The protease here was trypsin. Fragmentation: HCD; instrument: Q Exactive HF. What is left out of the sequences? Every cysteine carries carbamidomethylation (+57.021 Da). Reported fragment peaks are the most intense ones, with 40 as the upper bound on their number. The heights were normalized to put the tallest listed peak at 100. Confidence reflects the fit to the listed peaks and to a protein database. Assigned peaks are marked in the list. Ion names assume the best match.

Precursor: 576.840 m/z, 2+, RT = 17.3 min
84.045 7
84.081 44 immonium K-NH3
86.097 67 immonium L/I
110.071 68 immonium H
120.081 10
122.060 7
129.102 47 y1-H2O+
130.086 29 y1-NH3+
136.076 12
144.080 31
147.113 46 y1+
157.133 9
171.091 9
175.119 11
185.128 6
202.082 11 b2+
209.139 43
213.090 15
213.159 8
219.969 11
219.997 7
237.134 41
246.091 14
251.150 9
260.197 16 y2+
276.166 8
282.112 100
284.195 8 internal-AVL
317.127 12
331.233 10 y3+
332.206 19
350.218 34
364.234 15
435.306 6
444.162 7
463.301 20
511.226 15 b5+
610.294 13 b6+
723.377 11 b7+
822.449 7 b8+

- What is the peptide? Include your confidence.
  SNTHAVLVALK
Conf.: near certain
Alternative assignments: none

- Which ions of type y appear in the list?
  y1, y2 and y3.

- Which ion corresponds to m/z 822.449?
  Ion b8+ is the peak at m/z 822.449: the first 8 residues (SNTHAVLV), charge 1+.